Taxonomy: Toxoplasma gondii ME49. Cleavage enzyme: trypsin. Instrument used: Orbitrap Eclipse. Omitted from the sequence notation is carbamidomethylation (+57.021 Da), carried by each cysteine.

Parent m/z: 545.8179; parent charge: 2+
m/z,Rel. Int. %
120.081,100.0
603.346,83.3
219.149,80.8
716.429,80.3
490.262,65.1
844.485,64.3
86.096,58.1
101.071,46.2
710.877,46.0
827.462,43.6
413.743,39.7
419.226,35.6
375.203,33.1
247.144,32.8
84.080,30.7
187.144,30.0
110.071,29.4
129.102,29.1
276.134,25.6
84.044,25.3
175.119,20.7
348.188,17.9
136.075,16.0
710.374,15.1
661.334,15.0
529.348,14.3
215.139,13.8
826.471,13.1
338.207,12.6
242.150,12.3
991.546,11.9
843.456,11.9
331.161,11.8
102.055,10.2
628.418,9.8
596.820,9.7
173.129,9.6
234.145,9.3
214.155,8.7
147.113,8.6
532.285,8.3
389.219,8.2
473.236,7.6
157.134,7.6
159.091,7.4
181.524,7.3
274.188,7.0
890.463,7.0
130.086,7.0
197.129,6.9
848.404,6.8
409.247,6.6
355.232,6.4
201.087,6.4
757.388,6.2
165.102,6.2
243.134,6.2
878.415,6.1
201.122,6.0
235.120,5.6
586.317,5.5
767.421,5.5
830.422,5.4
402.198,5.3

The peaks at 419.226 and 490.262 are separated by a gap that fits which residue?
With a residue mass of 71.037, alanine (A) matches the gap of 71.036.

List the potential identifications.
VFQLLAANSK
Chance of being right: 0.99

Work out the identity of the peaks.
  84.044 Q-NH3 immonium
  84.080 K-NH3 immonium
  86.096 L/I immonium
  101.071 Q immonium
  120.081 F immonium
  129.102 y1-H2O
  130.086 y1-NH3
  147.113 y1
  214.155 QL-CO internal
  219.149 a2
  234.145 y2
  242.150 QL internal
  247.144 b2
  276.134 FQ internal
  331.161 y3-NH3
  348.188 y3
  355.232 QLL internal
  375.203 b3
  389.219 FQL internal
  402.198 y4-NH3
  413.743 y8-H2O 2+
  419.226 y4
  473.236 y5-NH3
  490.262 y5
  586.317 y6-NH3
  603.346 y6
  716.429 y7
  826.471 y8-H2O
  827.462 y8-NH3
  844.485 y8

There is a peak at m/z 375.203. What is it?
m/z 375.203 is b3: the first 3 residues (VFQ), charge 1+.